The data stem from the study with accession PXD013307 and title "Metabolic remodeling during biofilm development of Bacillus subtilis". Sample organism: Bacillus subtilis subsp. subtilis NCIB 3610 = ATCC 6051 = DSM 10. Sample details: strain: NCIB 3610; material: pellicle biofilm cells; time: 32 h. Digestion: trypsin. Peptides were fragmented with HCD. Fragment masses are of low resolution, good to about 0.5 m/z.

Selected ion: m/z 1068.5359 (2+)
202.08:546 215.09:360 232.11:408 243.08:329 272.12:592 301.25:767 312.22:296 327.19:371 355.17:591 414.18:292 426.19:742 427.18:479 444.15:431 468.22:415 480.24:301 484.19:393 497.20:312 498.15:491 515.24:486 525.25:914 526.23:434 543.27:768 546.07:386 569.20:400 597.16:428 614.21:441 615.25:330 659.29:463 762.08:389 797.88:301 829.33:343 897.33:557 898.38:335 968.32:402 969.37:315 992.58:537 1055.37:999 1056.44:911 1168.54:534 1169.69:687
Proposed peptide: ELSNVAPSGLISASTNFSEGR [high]
Modified residues: none | Mass error: +3.6 ppm | Matched intensity: 36% | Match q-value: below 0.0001 | From protein: Uncharacterized HTH-type transcriptional regulator YdeE (ydeE, P96662) | Residues: 175-195 | Measured neutral mass: 2135.057 Da
Marked peaks: y(10)+ 1055.37 | b(5)+ 543.27 | y(8)+ 897.33 | y(11)+ or b(12)+ 1168.54 | a(5)+ 515.24 | b(6)+ 614.21 | b(4)+ 444.15 | y(2)+ 232.11 | y(9)+ 968.32 | y(15)++ 762.08 | a(2)+ 215.09 | y(8)+ isotope 898.38 | b(2)+ 243.08 | y(9)+ isotope 969.37 | b(3)-H2O+ 312.22